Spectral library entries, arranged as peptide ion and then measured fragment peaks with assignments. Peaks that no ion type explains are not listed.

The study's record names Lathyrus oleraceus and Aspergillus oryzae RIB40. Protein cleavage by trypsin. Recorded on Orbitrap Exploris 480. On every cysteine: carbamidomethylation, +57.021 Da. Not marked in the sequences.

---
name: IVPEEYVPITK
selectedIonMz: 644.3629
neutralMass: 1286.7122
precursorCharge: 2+
mz: [129.102, 130.086, 147.113, 185.165, 199.108, 213.159, 227.102, 230.150, 248.160, 312.191, 356.145, 361.243, 440.285, 458.297, 519.208, 529.282, 538.287, 557.366, 587.824, 618.276, 720.430, 831.464, 849.471, 960.498, 978.513, 1075.568]
RelativeIntensity: [3, 3, 6, 34, 20, 11, 25, 2, 14, 3, 12, 1, 1, 46, 11, 7, 100, 6, 2, 15, 14, 2, 33, 1, 21, 27]
ann: ["y1-H2O+", "y1-NH3+", "y1+", "a2+", "int. PE-CO", "b2+", "int. PE", "y2-H2O+", "y2+", "int. PIT", "int. PEE", "y3+", "y4-H2O+", "y4+", "int. PEEY", "y9-H2O++", "y9++", "y5+", "y10++", "int. PEEYV", "y6+", "y7-H2O+", "y7+", "y8-H2O+", "y8+", "y9+"]
Est. probability: 0.99

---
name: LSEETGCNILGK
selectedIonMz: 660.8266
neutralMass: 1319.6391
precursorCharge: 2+
mz: [129.103, 130.087, 147.114, 173.129, 183.114, 201.125, 204.136, 312.157, 317.218, 346.126, 761.402, 862.461, 991.491, 1207.579]
RelativeIntensity: [45, 36, 78, 35, 33, 71, 100, 39, 62, 28, 66, 73, 76, 87]
ann: ["y1-H2O+", "y1-NH3+", "y1+", "a2+", "b2-H2O+", "b2+", "y2+", "b3-H2O+", "y3+", "int. SEE", "y7+", "y8+", "y9+", "y11+"]
Est. probability: 0.99

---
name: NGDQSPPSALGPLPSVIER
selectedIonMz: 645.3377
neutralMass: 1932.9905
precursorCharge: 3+
mz: [127.087, 155.082, 172.072, 175.119, 183.149, 185.092, 211.144, 264.135, 268.165, 282.146, 284.160, 287.098, 350.703, 353.182, 407.245, 417.245, 455.774, 466.268, 484.182, 484.277, 485.164, 502.187, 516.312, 523.288, 581.229, 582.220, 599.244, 603.346, 682.386, 683.379, 700.401, 716.911, 717.414, 765.318, 783.330, 813.488, 836.353, 837.345, 854.366, 910.536, 967.563, 1006.451, 1007.459, 1024.473, 1080.643]
RelativeIntensity: [7, 15, 5, 6, 19, 3, 8, 3, 5, 3, 2, 3, 23, 5, 2, 3, 3, 6, 3, 3, 2, 6, 3, 6, 2, 2, 4, 8, 2, 3, 100, 7, 9, 7, 4, 6, 9, 7, 18, 39, 35, 3, 3, 9, 4]
ann: ["int. GP-CO", "int. GP", "b2+", "y1+", "int. PL-CO", "int. SP", "int. PL", "int. SPP-H2O", "int. LGP", "int. SPP", "int. PSV", "b3+", "y6++", "int. PPSA", "y7++", "y3+", "y8++", "int. PPSAL", "b5-H2O+", "y9++", "b5-NH3+", "b5+", "y4+", "int. PPSALG", "b6-H2O+", "b6-NH3+", "b6+", "y5+", "y6-H2O+", "y6-NH3+", "y6+", "y14++", "y14++ M+1", "b8-H2O+", "b8+", "y7+", "b9-H2O+", "b9-NH3+", "b9+", "y8+", "y9+", "b11-H2O+", "b11-NH3+", "b11+", "y10+"]
Est. probability: 0.99